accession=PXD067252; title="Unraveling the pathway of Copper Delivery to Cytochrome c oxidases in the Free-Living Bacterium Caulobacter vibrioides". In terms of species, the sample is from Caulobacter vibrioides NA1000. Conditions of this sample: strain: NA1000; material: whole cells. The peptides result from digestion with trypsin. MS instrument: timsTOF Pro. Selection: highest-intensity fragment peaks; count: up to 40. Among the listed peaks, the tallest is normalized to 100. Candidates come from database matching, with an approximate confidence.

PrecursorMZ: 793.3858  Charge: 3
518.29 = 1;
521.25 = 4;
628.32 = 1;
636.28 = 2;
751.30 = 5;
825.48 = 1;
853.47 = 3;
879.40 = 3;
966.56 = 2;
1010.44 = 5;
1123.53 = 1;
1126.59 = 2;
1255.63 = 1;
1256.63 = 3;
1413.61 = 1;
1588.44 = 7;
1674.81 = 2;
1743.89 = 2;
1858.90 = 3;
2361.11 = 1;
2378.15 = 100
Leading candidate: MAGLRPAGVIC(+57.02)EIMKDDGSMAR (prob. 90%)
Modified residues: carbamidomethylation on C11 | Calculated monoisotopic mass: 2377.1375 Da | Precursor error: -0.8 ppm | Matched intensity: 87% | Backbone bonds with an ion: 9 of 21 | Protein match: Multifunctional fusion protein (ribA, A0A0H3C6U2) | Position in protein: 151-172 | Observed mass: 2377.136 Da
Labelled peaks:
precursor 2378.15
y9 1010.44
y7 751.30
y5 521.25
b9 853.47
y8 879.40
b10 966.56
y6 636.28
b11 1126.59
b12++ 628.32
a9 825.48
y10 1123.53
b12 1255.63